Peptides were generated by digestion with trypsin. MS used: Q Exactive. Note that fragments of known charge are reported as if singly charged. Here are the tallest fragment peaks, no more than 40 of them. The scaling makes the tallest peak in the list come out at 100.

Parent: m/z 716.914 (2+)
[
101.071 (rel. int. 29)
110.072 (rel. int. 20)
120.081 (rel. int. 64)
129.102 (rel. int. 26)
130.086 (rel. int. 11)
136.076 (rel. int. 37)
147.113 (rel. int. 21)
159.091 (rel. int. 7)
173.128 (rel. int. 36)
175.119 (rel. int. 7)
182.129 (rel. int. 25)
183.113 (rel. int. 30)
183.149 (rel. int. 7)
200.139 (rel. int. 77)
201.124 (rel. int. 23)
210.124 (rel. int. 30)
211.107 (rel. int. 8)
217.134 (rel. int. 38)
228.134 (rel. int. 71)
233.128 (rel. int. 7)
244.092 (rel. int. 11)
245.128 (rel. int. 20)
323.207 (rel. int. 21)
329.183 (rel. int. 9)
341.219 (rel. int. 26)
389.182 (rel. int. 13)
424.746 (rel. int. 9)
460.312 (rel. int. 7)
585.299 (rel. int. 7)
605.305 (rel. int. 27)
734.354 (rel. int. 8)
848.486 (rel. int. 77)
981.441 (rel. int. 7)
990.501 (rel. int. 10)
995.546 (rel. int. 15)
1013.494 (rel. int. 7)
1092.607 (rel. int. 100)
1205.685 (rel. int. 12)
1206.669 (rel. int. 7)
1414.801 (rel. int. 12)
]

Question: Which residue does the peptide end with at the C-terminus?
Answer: Lysine [K].

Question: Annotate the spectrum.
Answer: 147.113 = y1, 460.312 = y4, 848.486 = y7, 424.746 = y7++, 995.546 = y8, 1092.607 = y9, 1205.685 = y10, 228.134 = b2, 341.219 = b3, 129.102 = y1-H2O, 130.086 = y1-NH3, 210.124 = b2-H2O, 211.107 = b2-NH3, 323.207 = b3-H2O, 101.071 = a1, 200.139 = a2, 217.134 = internal PF-CO, 245.128 = internal PF, 389.182 = internal PYQ, 734.354 = internal PFPYQT, 120.081 = F immonium, 136.076 = Y immonium

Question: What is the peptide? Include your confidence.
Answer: QVLPFPYQTIVK
Probability correct: 0.99
Also possible: none